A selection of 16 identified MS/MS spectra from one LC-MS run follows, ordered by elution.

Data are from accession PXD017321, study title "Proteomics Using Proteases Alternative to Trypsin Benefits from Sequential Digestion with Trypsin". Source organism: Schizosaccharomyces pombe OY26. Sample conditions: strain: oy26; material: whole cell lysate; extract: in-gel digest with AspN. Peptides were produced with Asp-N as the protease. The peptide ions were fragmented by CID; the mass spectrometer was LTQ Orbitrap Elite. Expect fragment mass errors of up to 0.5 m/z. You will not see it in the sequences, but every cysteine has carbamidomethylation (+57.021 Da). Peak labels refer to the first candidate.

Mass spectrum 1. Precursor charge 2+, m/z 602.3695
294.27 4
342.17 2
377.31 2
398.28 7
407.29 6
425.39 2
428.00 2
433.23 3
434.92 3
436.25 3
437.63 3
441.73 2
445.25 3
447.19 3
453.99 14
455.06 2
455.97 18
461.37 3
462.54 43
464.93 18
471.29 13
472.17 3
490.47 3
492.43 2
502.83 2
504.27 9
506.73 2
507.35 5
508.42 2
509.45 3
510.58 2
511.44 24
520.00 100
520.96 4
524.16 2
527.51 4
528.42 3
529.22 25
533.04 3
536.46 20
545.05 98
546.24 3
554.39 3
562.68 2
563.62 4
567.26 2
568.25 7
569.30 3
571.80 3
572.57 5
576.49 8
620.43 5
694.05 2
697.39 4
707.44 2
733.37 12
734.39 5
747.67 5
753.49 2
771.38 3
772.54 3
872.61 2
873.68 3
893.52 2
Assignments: 294.27 y2; 507.35 y4; 620.43 y5; 733.37 y6; 545.05 y9^2; 471.29 b4; 697.39 b6; 455.97 b8^2; 520.00 b9^2; 872.61 y7-NH3; 893.52 b8-NH3; 472.17 b4 isotope; 508.42 y4 isotope; 734.39 y6 isotope
Likeliest peptide: DAKRLIGRKF [confident, 99%]
Backbone bonds with an ion: 6 of 9

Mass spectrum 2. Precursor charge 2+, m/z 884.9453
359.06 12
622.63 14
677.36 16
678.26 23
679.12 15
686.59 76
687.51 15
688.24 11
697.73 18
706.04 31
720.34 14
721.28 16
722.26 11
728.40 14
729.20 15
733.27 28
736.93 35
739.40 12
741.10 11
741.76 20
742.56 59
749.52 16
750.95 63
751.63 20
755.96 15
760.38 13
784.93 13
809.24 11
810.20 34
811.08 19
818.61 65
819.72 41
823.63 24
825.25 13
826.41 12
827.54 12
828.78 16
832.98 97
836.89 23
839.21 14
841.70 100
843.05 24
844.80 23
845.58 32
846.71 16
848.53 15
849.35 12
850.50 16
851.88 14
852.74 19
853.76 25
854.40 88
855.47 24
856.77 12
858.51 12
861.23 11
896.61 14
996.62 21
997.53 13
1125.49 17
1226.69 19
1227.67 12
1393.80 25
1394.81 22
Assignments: 896.61 y7; 1226.69 y10; 706.04 y12^2; 749.52 y13^2; 784.93 y14^2; 359.06 b4; 686.59 b13^2; 750.95 b14^2; 1393.80 y12-NH3; 1125.49 b11-NH3; 1227.67 y10 isotope; 1394.81 y12-NH3 isotope
Likeliest peptide: [+42.0106]-ASASPSSSRRLTKEYS [confident, 99%]
Backbone bonds with an ion: 7 of 15

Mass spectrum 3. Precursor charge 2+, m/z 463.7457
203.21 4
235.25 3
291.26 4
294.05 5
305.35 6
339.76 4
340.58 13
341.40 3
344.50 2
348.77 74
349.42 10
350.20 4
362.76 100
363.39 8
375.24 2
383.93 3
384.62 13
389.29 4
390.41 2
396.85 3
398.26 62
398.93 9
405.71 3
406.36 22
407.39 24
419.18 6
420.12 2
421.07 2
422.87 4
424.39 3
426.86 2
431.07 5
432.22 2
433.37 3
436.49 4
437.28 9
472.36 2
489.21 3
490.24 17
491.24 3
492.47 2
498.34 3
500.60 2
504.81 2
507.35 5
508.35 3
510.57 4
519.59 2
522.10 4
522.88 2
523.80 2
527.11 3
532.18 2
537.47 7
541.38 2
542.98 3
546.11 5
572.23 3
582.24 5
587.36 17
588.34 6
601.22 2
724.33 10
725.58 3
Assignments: 203.21 y2; 437.28 y4; 406.36 y7^2; 419.18 b3; 490.24 b4; 587.36 b5; 724.33 b6; 362.76 b6^2; 398.26 b7^2; 420.12 b3 isotope; 491.24 b4 isotope; 588.34 b5 isotope
Likeliest peptide: DRFAPHAL [confident, 99%]
Backbone bonds with an ion: 6 of 7

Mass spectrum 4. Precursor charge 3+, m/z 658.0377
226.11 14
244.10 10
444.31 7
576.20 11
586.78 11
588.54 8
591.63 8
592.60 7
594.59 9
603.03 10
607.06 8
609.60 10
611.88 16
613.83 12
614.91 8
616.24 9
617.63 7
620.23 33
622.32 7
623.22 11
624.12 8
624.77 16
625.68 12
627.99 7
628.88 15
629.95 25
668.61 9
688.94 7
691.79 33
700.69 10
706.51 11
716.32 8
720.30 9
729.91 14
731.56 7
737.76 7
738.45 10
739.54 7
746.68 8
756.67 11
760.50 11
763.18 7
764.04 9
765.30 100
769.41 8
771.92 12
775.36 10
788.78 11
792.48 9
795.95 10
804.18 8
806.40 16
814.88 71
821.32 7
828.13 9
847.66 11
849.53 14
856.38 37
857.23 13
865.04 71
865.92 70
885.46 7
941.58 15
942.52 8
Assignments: 941.58 y9; 691.79 y13^2; 765.30 y14^2; 814.88 y15^2; 865.04 y16^2; 244.10 b2; 444.31 b4; 828.13 b15^2; 226.11 b2-H2O; 942.52 y9 isotope
Likeliest peptide: DKTVFVNNLPARVVTNKG [confident, 99%]
Backbone bonds with an ion: 6 of 17

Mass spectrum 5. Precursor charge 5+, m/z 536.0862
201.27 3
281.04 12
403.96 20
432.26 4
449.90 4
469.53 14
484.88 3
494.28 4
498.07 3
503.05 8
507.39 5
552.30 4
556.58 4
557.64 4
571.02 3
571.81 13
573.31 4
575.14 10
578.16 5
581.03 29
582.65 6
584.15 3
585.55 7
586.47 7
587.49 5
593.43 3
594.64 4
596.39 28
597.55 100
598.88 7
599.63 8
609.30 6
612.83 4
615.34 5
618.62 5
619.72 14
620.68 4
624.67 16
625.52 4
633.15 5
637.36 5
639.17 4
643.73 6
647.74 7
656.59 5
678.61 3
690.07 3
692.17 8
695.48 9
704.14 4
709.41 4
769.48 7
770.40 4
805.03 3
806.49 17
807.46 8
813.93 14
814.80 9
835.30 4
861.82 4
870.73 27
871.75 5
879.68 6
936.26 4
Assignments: 596.39 y5; 709.41 y6; 806.49 y7; 403.96 y7^2; 469.53 y8^2; 692.17 b12^2; 813.93 b14^2; 870.73 b15^2; 581.03 b15^3; 624.67 b16^3; 599.63 b10^2 or y10^2; 807.46 y7 isotope
Likeliest peptide: DSMTHLERKVNAPFIMPIASKYK [fairly confident, 90%]
Backbone bonds with an ion: 6 of 22

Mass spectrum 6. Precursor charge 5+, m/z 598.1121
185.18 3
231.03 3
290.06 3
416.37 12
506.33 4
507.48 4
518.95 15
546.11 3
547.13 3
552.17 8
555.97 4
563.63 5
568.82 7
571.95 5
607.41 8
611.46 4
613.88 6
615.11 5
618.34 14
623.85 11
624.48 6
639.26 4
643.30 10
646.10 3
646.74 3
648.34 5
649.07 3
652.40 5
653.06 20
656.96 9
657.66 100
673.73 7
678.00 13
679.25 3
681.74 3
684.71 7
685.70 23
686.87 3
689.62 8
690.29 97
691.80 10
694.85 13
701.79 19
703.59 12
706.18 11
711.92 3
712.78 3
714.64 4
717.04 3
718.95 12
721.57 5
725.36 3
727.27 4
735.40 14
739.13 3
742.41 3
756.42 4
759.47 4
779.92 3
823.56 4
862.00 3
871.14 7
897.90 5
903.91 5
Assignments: 290.06 y2; 506.33 y4; 607.41 y5; 735.40 y6; 518.95 y9^2; 623.85 y11^2; 759.47 y14^2; 231.03 b2; 685.70 b12^2; 871.14 b16^2
Likeliest peptide: DDMGVFARNHVKVLGTPISTLKTSEDR [fairly confident, 90%]
Backbone bonds with an ion: 9 of 26

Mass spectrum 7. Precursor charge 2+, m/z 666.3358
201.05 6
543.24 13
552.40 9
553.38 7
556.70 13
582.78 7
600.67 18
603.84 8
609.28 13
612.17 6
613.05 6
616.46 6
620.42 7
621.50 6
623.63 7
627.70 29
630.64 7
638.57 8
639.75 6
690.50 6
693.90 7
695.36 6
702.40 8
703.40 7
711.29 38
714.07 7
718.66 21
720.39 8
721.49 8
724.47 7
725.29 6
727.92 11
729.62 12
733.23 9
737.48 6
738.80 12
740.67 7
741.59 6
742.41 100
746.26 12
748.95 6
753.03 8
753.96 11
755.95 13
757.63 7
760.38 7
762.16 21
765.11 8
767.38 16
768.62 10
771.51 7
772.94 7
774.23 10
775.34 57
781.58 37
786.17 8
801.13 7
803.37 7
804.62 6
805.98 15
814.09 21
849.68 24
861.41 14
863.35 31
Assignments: 627.70 y6; 861.41 y8; 552.40 y10^2; 609.28 y11^2 or y6-H2O
Likeliest peptide: DLLESFAKAHSN [fairly confident, 90%]
Backbone bonds with an ion: 3 of 11

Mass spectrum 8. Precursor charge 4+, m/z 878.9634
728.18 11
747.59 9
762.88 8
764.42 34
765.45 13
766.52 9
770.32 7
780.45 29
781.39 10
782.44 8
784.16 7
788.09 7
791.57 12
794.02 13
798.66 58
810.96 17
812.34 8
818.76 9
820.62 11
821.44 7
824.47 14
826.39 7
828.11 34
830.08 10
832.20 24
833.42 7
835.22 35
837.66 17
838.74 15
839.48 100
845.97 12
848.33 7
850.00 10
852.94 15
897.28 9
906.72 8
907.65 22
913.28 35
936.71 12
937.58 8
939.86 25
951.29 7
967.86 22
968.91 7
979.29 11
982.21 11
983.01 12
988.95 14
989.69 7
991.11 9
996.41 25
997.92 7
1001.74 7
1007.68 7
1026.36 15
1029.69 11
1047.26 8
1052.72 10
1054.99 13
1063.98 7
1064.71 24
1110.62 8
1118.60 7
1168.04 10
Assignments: 824.47 b7; 780.45 b13^2; 837.66 b14^2; 1110.62 b19^2
Likeliest peptide: DRINIVITRNSNYNFGLTKKEKMPENLYAA [fairly confident, 90%]
Backbone bonds with an ion: 4 of 29

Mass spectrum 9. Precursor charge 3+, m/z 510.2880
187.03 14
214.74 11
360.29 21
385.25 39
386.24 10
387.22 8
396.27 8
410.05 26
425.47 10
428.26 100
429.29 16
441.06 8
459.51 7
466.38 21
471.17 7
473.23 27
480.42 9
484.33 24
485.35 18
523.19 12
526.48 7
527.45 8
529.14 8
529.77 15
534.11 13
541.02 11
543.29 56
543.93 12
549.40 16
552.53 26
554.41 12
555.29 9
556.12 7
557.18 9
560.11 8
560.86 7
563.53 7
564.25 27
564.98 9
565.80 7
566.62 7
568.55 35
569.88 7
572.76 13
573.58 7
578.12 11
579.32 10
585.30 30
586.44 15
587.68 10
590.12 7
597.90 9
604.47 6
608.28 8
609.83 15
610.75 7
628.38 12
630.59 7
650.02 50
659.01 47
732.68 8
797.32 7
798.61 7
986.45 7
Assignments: 385.25 y3; 484.33 y4; 585.30 y5; 797.32 b8; 473.23 b9^2; 572.76 b11^2; 396.27 b4-H2O; 523.19 b10^2 or y9^2; 386.24 y3 isotope; 586.44 y5 isotope
Likeliest peptide: DLKGAPTNFTVPIR [fairly confident, 90%]
Backbone bonds with an ion: 4 of 13

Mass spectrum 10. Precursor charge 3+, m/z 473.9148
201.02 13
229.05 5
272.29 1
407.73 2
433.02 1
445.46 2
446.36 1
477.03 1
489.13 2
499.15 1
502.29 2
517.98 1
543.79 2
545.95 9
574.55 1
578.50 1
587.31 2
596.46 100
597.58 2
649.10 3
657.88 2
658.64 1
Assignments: 545.95 y9^2; 596.46 y10^2; 229.05 b2; 587.31 y10-H2O^2; 649.10 b11-H2O^2; 201.02 a2
Likeliest peptide: DITSLFQKHIMS [fairly confident, 90%]
Backbone bonds with an ion: 2 of 11

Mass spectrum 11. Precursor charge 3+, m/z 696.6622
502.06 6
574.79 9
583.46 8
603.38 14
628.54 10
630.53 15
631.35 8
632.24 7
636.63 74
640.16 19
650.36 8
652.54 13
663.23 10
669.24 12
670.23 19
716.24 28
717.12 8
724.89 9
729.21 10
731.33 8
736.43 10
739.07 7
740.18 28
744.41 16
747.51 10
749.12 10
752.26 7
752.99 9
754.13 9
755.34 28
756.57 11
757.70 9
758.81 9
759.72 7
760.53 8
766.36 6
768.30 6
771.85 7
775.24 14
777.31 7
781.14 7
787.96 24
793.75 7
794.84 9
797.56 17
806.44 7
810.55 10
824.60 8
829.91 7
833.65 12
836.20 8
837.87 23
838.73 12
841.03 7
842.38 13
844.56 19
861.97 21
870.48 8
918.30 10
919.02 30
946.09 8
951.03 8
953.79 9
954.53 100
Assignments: 810.55 y7; 583.46 b10^2; 636.63 b17^3; 870.48 b8-NH3; 740.18 b13^2 or b7
Likeliest peptide: DKREGGPFDYLTVNENAY [fairly confident, 90%]
Backbone bonds with an ion: 3 of 17

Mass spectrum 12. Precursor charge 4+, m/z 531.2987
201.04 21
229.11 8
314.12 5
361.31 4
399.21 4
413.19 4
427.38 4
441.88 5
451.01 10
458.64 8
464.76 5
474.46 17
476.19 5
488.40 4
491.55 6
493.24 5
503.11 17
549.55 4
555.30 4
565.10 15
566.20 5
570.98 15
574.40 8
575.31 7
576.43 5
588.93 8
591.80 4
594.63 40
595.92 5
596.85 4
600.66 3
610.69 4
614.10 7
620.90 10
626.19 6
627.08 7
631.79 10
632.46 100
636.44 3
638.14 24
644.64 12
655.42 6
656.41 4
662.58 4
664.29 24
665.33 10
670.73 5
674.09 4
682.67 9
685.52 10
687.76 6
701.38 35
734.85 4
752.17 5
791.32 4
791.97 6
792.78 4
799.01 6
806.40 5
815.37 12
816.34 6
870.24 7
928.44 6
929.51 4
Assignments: 655.42 y5; 549.55 y9^2; 594.63 y15^3; 632.46 y16^3; 229.11 b2; 799.01 b14^2; 636.44 b6-H2O; 201.04 a2; 570.98 y14^3 or b15^3
Likeliest peptide: DLLAKINEKIESLELEKH [confident, 99%]
Backbone bonds with an ion: 5 of 17

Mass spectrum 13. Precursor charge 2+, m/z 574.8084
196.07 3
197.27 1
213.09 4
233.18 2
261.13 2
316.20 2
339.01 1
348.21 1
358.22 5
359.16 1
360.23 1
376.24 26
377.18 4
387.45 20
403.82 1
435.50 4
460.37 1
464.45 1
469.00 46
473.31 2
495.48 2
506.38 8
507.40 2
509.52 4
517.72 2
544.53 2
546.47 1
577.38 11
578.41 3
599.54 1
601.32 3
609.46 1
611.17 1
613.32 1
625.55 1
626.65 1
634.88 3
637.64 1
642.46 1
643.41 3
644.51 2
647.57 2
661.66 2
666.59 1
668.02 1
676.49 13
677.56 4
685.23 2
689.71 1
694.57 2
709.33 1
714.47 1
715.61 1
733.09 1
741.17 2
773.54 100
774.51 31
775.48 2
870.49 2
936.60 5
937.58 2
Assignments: 506.38 y4; 577.38 y5; 676.49 y6; 773.54 y7; 387.45 y7^2; 936.60 y8; 469.00 y8^2; 213.09 b2; 376.24 b3; 473.31 b4; 643.41 b6; 870.49 b8; 358.22 b3-H2O; 359.16 b3-H2O isotope; 377.18 b3 isotope; 507.40 y4 isotope; 578.41 y5 isotope; 677.56 y6 isotope; 774.51 y7 isotope; 937.58 y8 isotope
Likeliest peptide: DPYPVAARFL [confident, 99%]
Backbone bonds with an ion: 6 of 9

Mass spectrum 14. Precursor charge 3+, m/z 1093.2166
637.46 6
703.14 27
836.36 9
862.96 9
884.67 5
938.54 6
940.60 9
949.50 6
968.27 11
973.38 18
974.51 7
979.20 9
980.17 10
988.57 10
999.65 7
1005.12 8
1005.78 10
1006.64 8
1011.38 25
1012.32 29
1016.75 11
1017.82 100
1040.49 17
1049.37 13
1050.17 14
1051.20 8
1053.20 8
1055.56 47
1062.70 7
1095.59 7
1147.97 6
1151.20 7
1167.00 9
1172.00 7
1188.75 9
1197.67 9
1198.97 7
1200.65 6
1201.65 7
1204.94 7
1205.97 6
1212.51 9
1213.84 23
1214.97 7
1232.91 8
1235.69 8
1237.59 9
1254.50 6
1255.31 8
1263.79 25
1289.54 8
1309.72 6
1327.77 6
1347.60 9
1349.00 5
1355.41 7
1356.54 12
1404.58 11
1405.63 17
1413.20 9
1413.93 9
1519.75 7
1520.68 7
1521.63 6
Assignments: 836.36 y7; 949.50 y8; 1200.65 y10; 1347.60 y11; 1404.58 y12; 703.14 y12^2; 1519.75 y13; 1213.84 y20^2; 1413.20 y24^2; 1520.68 y13 isotope
Likeliest peptide: DLPQNGKVMAEYIWIDGFNHLRSKTMTL [fairly confident, 90%]
Backbone bonds with an ion: 8 of 27

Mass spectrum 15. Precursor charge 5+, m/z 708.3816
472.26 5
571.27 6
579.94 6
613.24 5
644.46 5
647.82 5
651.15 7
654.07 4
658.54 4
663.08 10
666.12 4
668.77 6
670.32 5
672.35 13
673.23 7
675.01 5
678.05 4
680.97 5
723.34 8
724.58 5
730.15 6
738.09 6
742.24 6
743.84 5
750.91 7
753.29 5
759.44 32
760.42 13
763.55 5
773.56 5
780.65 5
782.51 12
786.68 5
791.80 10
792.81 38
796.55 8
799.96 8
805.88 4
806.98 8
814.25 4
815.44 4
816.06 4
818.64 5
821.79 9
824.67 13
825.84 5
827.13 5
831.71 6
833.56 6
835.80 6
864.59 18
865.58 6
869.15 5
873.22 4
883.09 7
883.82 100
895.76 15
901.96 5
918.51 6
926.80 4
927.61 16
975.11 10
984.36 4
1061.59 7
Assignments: 472.26 y4; 571.27 y5; 672.35 y6; 759.44 y7; 975.11 b17^2; 792.81 b21^3; 821.79 b22^3; 864.59 b23^3; 883.82 b24^3; 673.23 y6 isotope; 760.42 y7 isotope
Likeliest peptide: DLNNAREISRHIVFAVLKQAVSEGMSTVDLPK [fairly confident, 90%]
Backbone bonds with an ion: 9 of 31

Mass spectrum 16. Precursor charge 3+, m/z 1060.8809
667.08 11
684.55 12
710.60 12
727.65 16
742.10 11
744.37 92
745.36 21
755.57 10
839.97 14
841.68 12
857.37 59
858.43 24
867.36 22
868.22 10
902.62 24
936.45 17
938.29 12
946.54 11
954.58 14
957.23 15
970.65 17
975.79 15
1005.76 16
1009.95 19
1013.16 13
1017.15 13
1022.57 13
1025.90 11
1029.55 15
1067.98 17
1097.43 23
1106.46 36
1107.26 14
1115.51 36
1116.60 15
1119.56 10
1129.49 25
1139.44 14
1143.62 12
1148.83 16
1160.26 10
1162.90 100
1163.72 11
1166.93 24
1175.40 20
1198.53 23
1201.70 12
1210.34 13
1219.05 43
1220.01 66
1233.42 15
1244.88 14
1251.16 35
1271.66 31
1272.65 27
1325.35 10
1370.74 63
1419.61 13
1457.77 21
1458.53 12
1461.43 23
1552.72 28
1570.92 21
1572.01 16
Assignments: 744.37 y6; 857.37 y7; 970.65 y8; 1115.51 b10; 1271.66 b12; 1370.74 b13; 1457.77 b14; 1570.92 b15; 1106.46 b21^2; 1162.90 b22^2; 1219.05 b23^2; 1210.34 b23-H2O^2; 745.36 y6 isotope; 858.43 y7 isotope; 1116.60 b10 isotope; 1272.65 b12 isotope; 1572.01 b15 isotope
Likeliest peptide: DNVIELLCASGVVSLPEAVMLLIPEAWQN [fairly confident, 90%]
Backbone bonds with an ion: 8 of 28